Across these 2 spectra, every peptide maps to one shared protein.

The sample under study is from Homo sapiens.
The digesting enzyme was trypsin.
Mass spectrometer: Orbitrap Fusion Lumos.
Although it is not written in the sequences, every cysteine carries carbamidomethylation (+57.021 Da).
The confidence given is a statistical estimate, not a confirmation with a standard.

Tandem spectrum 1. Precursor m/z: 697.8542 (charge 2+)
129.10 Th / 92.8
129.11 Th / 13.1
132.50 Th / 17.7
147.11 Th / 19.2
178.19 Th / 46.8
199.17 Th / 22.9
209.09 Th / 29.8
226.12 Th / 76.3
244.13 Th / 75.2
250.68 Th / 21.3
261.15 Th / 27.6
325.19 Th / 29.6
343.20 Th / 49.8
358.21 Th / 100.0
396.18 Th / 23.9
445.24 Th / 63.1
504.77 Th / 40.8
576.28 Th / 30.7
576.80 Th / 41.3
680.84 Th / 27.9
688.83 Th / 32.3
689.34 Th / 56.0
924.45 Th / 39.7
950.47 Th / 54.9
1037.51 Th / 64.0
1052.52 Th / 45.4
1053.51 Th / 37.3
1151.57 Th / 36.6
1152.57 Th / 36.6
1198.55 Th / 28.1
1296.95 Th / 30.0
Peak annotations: 147.11 -> y1; 261.15 -> y2; 358.21 -> y3; 445.24 -> y4; 924.45 -> y8; 1052.52 -> y9; 1151.57 -> y10; 576.28 -> y10++; 244.13 -> b2; 343.20 -> b3; 950.47 -> b8; 1037.51 -> b9; 129.10 -> y1-H2O; 226.12 -> b2-H2O; 325.19 -> b3-H2O; 689.34 -> parent-NH3++; 1152.57 -> y10 M+1
Top hit: DKVQDNHLSPNK
Confidence: 0.99
Also possible: nothing close

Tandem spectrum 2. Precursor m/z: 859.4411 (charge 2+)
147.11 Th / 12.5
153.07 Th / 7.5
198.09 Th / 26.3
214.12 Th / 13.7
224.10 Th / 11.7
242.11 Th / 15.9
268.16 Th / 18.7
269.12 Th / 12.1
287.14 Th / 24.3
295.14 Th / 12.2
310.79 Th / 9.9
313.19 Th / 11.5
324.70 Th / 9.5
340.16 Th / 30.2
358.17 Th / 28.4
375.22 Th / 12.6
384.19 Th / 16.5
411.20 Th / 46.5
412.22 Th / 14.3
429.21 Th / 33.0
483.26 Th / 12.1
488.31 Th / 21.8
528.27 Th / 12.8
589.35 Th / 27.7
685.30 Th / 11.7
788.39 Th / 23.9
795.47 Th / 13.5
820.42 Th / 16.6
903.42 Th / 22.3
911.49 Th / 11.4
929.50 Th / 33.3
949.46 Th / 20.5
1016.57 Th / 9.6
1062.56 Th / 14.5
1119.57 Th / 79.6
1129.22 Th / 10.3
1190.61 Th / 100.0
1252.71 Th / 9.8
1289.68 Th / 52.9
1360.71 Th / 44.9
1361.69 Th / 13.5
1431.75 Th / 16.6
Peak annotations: 147.11 -> y1; 375.22 -> y3; 488.31 -> y4; 589.35 -> y5; 820.42 -> y7; 949.46 -> y8; 1119.57 -> y10; 1190.61 -> y11; 1289.68 -> y12; 1360.71 -> y13; 1431.75 -> y14; 287.14 -> b4; 358.17 -> b5; 429.21 -> b6; 528.27 -> b7; 198.09 -> b3-H2O; 269.12 -> b4-H2O; 340.16 -> b5-H2O; 411.20 -> b6-H2O; 214.12 -> AAA internal; 313.19 -> AAAV internal
Top hit: GSAAAAVAGLECATLLDK
Confidence: 0.99
Also possible: nothing close

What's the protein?
Potassium voltage-gated channel subfamily B member 1 (KCNB1, Q14721).

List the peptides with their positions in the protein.
DKVQDNHLSPNK (476-487), GSAAAAVAGLECATLLDK (699-716).

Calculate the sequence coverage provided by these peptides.
They account for 30 of the protein's 858 residues (3%).